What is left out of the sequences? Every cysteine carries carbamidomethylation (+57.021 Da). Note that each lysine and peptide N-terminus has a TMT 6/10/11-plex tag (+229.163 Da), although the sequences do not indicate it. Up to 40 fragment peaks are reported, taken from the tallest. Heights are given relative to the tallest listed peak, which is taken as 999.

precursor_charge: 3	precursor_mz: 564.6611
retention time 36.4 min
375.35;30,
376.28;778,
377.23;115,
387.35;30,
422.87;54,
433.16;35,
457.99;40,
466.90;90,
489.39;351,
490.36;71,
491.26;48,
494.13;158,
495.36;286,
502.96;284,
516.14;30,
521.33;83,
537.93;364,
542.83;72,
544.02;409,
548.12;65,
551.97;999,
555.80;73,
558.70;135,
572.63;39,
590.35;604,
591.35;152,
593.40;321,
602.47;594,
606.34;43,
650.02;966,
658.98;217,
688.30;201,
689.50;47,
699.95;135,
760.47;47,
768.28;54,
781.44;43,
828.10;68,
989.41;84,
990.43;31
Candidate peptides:
1) VTEEPM(ox)GITLK - high
Molecular formula: C69[13C]8H132N14[15N]2O23S
Error: +2.0 ppm
Explained intensity: 76%
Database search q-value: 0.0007
Organism: Homo sapiens
Order not fixed by the main ion series: V1-E4, P5-M6
Peak identities: y1 (376.28), y1 isotope (377.23), b6++ (466.90), y2 (489.39), y2 isotope (490.36), b7++ (495.36), y7++ (502.96), b8-H2O++ (542.83), b8++ (551.97), y3 (590.35), y3 isotope (591.35), b9-H2O++ (593.40), b9++ (602.47), b10-H2O++ (650.02), b10++ (658.98), b4 (688.30), y5 (760.47), b7 (989.41), b7 isotope (990.43)

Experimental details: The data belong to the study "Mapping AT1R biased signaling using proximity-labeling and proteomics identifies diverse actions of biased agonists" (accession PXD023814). Taxonomy: Homo sapiens. Sample conditions: material: cells (streptavidin-enriched proximity-labeled proteins); genotype: doxycycline-inducible AT1R-APEX overexpression; extract: biotin-streptavidin enrichment; method: TMT multiplexed labeling, Orbitrap. The protease here was trypsin. The technique used to fragment the peptides was CID. Low-resolution MS/MS; allow 0.5 m/z on fragment masses.